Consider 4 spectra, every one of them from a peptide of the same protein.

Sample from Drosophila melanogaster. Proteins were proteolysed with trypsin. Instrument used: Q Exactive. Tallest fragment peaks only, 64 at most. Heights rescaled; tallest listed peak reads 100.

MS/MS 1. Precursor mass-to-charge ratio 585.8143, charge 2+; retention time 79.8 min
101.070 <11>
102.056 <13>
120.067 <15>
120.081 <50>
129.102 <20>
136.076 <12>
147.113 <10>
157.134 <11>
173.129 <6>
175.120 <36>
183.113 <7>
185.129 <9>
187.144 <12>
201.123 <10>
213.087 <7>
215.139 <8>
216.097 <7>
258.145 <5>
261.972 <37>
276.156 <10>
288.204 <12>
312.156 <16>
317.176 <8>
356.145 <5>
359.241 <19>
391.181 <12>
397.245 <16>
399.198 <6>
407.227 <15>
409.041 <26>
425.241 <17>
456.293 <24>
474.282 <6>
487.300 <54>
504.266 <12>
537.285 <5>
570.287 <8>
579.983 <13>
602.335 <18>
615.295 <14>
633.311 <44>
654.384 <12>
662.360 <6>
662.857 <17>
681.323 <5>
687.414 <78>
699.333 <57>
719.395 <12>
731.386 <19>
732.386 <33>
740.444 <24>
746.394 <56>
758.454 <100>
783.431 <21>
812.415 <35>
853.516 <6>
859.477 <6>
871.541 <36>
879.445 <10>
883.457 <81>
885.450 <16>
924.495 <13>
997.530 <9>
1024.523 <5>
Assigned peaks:
| m/z | ion |
|---|---|
| 147.11 | y1 +K |
| 276.16 | y2 +E |
| 391.18 | y3 +D |
| 504.27 | y4 +I |
| 633.31 | y5 +E |
| 746.39 | y6 +I |
| 859.48 | y7 +L |
| 312.16 | b3 +[Gln->pyro-Glu]-QVT |
| 425.24 | b4 +L |
| 1024.52 | b9 |
| 129.10 | y1-H2O |
| 258.15 | y2-H2O |
| 615.30 | y5-H2O |
| 407.23 | b4-H2O |
| 183.11 | a2 |
| 397.25 | a4 |
| 101.07 | imm. Q |
| 102.06 | imm. E |
Putative peptide: [Gln->pyro-Glu]-QVTLIEIDEK
Posterior probability: 99%
Looks chimeric with: KNTPEEIALATVQALR [z=3] - y1 175.12, y2 288.20, y3 359.24, y4 487.30, b5 570.29, y6 687.41, b6 699.33, y7 758.45, b7 812.42, y8 871.54, b8 883.46

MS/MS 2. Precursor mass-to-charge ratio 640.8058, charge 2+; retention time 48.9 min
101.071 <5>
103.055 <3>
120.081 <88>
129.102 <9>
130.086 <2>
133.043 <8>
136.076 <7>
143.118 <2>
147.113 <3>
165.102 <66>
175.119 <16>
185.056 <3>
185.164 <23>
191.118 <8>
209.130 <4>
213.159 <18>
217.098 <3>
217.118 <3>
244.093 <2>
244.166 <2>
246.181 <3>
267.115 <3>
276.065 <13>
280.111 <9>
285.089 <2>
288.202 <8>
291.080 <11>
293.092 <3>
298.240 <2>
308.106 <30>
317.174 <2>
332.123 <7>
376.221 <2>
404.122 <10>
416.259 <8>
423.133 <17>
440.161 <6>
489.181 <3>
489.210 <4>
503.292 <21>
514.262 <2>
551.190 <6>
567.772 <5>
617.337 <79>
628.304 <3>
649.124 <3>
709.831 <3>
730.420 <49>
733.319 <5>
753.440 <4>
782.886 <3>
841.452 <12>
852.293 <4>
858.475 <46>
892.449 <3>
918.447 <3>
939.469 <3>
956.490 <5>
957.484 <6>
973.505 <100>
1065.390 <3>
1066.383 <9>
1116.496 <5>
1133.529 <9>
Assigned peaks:
| m/z | ion |
|---|---|
| 175.12 | y1 +R |
| 288.20 | y2 +L |
| 416.26 | y3 +Q |
| 503.29 | y4 +S |
| 617.34 | y5 +N |
| 730.42 | y6 +I |
| 858.48 | y7 +Q |
| 973.51 | y8 +D |
| 1133.53 | y9 +C[Carbamidomethyl] |
| 308.11 | b2 +FC[Carbamidomethyl] |
| 423.13 | b3 +D |
| 551.19 | b4 +Q |
| 841.45 | y7-NH3 |
| 1116.50 | y9-NH3 |
| 280.11 | a2 |
| 244.09 | int. DQ |
| 276.07 | int. C[Carbamidomethyl]D |
| 404.12 | int. C[Carbamidomethyl]DQ |
| 101.07 | imm. Q |
| 120.08 | imm. F |
| 133.04 | imm. C(cam) |
Putative peptide: FC[Carbamidomethyl]DQINSQLR
Posterior probability: 99%

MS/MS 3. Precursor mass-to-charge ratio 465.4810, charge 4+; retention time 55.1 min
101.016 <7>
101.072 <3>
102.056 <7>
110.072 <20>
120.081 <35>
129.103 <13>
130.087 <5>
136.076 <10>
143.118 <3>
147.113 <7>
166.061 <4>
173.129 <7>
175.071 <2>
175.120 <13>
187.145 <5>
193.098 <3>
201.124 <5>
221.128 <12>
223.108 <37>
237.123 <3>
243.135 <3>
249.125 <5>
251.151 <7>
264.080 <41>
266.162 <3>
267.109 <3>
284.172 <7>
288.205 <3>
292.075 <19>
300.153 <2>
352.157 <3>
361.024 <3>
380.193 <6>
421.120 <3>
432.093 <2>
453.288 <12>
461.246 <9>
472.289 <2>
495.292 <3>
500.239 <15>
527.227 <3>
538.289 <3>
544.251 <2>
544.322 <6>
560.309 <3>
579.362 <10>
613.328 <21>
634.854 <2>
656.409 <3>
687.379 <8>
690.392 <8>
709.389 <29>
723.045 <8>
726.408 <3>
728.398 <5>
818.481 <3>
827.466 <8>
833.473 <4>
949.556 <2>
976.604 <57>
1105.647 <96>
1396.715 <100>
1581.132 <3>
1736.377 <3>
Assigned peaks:
| m/z | ion |
|---|---|
| 147.11 | y1 +K |
| 284.17 | y2 +H |
| 500.24 | y4 +SE |
| 613.33 | y5 +L |
| 726.41 | y6 +I |
| 827.47 | y7 +T |
| 538.29 | y9^2 +TF |
| 251.15 | b2 +IH |
| 380.19 | b3 +E |
| 527.23 | b4 +M[Oxidation] |
| 129.10 | y1-H2O |
| 130.09 | y1-NH3 |
| 266.16 | y2-H2O |
| 709.39 | y6-NH3 |
| 101.07 | imm. Q |
| 102.06 | imm. E |
| 110.07 | imm. H |
| 120.08 | imm. F |
Putative peptide: IHEM[Oxidation]QETFTILSEHK
Posterior probability: 99%

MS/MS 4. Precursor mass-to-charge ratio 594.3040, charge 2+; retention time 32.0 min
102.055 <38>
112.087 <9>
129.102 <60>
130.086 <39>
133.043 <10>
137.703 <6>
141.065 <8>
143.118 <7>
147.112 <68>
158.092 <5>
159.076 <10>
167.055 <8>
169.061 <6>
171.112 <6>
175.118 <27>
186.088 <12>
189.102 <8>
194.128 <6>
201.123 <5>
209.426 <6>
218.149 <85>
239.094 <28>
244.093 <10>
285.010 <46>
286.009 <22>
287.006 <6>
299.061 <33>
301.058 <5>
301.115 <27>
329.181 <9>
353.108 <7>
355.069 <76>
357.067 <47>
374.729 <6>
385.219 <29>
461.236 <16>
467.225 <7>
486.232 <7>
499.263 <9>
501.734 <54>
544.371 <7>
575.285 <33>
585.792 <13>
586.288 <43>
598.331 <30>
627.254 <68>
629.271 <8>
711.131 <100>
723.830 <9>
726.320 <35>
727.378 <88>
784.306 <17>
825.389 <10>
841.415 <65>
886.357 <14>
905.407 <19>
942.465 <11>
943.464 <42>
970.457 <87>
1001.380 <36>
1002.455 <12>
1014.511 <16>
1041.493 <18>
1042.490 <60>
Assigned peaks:
| m/z | ion |
|---|---|
| 147.11 | y1 +K |
| 218.15 | y2 +A |
| 461.24 | y4 +NE |
| 385.22 | b3 +RLD |
| 499.26 | b4 +N |
| 598.33 | b5 +V |
| 727.38 | b6 +E |
| 841.42 | b7 +N |
| 970.46 | b8 +E |
| 1041.49 | b9 +A |
| 129.10 | y1-H2O |
| 130.09 | y1-NH3 |
| 201.12 | y2-NH3 |
| 329.18 | y3-H2O |
| 942.47 | a8 |
| 585.79 | p-NH3^2 |
| 102.06 | imm. E |
| 112.09 | imm. R-NH3 |
Putative peptide: RLDNVENEAK
Posterior probability: 99%
Looks chimeric with: ANDC[Carbamidomethyl]VC[Carbamidomethyl]YER [z=2] - y1 175.12, b2 186.09, b3 301.12, y3 467.23, y4 627.25, y5 726.32, y6 886.36, y7 1001.38

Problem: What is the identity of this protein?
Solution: Dynein-1, subspecies f (Dhc98D, Q9VAV5).